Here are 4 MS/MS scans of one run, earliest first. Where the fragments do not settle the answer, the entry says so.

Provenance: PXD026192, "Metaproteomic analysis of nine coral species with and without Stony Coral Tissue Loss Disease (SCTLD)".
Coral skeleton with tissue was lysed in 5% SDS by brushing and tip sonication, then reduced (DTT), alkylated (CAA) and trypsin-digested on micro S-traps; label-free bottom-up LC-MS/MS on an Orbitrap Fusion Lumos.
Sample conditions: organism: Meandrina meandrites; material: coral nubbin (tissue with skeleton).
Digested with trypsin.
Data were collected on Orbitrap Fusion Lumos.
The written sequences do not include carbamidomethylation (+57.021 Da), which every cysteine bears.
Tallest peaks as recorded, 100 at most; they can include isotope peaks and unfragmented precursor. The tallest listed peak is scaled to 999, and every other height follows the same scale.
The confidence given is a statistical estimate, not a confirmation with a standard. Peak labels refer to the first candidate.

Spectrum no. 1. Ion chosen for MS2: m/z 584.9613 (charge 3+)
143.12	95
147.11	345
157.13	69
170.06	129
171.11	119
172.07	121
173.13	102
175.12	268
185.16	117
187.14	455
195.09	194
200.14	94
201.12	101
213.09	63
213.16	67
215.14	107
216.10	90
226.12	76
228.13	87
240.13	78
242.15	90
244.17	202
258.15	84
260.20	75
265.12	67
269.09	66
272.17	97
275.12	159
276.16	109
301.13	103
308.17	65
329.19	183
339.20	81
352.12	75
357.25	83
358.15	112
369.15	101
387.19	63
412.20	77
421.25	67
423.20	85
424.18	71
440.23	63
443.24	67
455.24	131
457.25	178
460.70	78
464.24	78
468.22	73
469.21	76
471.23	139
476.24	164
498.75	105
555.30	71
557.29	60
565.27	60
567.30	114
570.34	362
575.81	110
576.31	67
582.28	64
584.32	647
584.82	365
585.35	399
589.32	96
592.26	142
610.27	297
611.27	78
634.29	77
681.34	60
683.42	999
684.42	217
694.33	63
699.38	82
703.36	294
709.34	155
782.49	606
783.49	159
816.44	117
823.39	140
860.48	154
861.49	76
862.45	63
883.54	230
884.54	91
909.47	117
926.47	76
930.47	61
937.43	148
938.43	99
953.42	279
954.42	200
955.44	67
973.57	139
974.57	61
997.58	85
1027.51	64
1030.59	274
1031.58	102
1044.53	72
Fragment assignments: none
Best candidate: unassigned

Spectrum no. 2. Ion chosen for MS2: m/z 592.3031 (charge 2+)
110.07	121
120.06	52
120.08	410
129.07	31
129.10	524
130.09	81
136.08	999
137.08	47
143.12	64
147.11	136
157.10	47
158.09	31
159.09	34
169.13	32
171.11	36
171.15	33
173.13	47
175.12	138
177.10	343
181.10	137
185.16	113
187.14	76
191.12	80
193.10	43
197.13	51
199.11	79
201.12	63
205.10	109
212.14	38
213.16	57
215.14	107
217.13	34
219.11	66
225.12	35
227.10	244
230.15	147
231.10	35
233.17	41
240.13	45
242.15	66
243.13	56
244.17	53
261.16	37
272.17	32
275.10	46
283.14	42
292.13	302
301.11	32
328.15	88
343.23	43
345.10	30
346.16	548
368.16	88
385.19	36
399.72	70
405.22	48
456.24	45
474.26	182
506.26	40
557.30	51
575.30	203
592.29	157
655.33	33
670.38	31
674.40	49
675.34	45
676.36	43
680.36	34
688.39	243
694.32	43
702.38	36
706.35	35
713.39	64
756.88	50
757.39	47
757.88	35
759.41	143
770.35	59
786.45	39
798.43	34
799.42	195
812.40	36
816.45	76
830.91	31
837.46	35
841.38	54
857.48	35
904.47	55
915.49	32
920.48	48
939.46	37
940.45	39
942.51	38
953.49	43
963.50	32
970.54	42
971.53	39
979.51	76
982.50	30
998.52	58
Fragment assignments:
y1	120.06
imm(F)	120.08
imm(Y)	136.08
imm(Y) M+1	137.08
a2	177.10
internal-LT-CO	187.14
internal-LT-H2O	197.13
internal-PE-CO	199.11
b2	205.10
internal-TK-H2O	212.14
internal-LT	215.14
internal-PE	227.10
internal-TK	230.15
y2-H2O	231.10
internal-QL	242.15
internal-YQ	292.13
y3-H2O	328.15
internal-LTK	343.23
y3	346.16
b3	368.16
y7-H2O++	399.72
y4-H2O	456.24
y4	474.26
internal-YQLT	506.26
y5-H2O	557.30
y5	575.30
y6-H2O	670.38
y6	688.39
y7-H2O	798.43
y7-NH3	799.42
y7	816.45
y8	979.51
Best candidate: GFYQLTKPET (confidence 99%)
Monoisotopic mass: 1182.5921 Da
Precursor error: -0.4 ppm

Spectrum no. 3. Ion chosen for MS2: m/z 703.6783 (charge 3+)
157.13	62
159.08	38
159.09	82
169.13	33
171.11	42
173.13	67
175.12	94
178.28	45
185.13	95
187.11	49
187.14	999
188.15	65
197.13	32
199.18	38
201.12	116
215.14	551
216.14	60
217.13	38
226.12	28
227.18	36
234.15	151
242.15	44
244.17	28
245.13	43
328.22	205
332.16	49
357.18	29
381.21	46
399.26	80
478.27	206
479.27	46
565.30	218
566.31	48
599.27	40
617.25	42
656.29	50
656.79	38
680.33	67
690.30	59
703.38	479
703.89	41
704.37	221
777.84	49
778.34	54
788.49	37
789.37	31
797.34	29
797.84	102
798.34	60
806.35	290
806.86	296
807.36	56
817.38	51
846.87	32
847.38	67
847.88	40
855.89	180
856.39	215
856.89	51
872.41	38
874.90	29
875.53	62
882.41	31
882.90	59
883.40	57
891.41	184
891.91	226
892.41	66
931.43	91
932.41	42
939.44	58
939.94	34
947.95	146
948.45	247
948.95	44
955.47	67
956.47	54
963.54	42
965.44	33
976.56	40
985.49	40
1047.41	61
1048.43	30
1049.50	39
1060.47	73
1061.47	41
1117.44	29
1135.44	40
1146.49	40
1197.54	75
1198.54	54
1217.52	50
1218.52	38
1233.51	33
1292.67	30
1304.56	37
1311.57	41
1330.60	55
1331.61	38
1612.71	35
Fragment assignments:
internal-LA-CO	157.13
imm(W)	159.09
internal-AV	171.11
internal-LA	185.13
a2	187.14
a2 M+1	188.15
b2-H2O	197.13
internal-LL-CO	199.18
b2	215.14
internal-PF-CO	217.13
internal-LL	227.18
y2	234.15
internal-PF	245.13
b3	328.22
internal-SPF	332.16
y3	381.21
b4	399.26
y4	478.27
y4 M+1	479.27
y5	565.30
y5 M+1	566.31
y10++	599.27
y11++	656.29
y11++ M+1	656.79
y6	680.33
y13++	777.84
y13++ M+1	778.34
y14-H2O++	797.34
y14-NH3++	797.84
y14-NH3++ M+1	798.34
y14++	806.35
y14++ M+1	806.86
y14++ M+2	807.36
y7	817.38
y15-H2O++	846.87
y15-NH3++	847.38
y15-NH3++ M+1	847.88
y15++	855.89
b16-NH3++	856.39
b16-NH3++ M+1	856.89
y16-H2O++	882.41
y16-NH3++	882.90
y16-NH3++ M+1	883.40
y16++	891.41
y16++ M+1	891.91
y16++ M+2	892.41
y8	931.43
y17-NH3++	939.44
y17-NH3++ M+1	939.94
y17++	947.95
y17++ M+1	948.45
y17++ M+2	948.95
y9	1060.47
y9 M+1	1061.47
y10	1197.54
y10 M+1	1198.54
y11	1311.57
Best candidate: TLLAVGGWNHENHN[+0.9840]SPFSK (confidence 99%)
Monoisotopic mass: 2108.0076 Da
Precursor error: +2.6 ppm

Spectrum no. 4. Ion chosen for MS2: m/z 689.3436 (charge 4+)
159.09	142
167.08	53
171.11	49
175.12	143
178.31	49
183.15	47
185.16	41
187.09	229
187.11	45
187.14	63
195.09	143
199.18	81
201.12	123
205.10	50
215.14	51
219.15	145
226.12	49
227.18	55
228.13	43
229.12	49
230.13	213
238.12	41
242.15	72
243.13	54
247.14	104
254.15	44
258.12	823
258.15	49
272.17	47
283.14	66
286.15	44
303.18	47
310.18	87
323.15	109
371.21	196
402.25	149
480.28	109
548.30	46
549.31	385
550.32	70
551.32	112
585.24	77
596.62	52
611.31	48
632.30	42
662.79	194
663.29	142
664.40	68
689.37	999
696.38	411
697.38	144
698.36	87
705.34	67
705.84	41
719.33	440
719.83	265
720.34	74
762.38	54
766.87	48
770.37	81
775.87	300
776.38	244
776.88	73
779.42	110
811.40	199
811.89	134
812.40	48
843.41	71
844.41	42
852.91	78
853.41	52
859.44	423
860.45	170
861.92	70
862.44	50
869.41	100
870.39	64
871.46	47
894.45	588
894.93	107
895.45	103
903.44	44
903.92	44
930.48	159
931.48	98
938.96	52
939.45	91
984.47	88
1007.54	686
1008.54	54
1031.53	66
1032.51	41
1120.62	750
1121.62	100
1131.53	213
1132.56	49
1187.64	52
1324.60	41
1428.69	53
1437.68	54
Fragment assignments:
y1	175.12
b2	195.09
y2-NH3	286.15
y2	303.18
b3	323.15
y3	402.25
y4	549.31
y4 M+1	550.32
b17+++	632.30
b11++	662.79
b11++ M+1	663.29
y5	696.38
y5 M+1	697.38
b12++	719.33
b12++ M+1	719.83
b13-H2O++	766.87
b13++	775.87
b13++ M+1	776.38
b13++ M+2	776.88
b14++	811.40
b14++ M+1	811.89
b14++ M+2	812.40
b15-H2O++	852.91
b15-H2O++ M+1	853.41
y6	859.44
y6 M+1	860.45
b15++	861.92
b16-H2O++	903.44
b16-NH3++	903.92
y7	930.48
y7 M+1	931.48
b17-H2O++	938.96
b17-NH3++	939.45
y8	1031.53
Best candidate: GHQLTEEERDELLATTAYFFVQR isolated at M+1 (confidence 99%)
Monoisotopic mass: 2752.3457 Da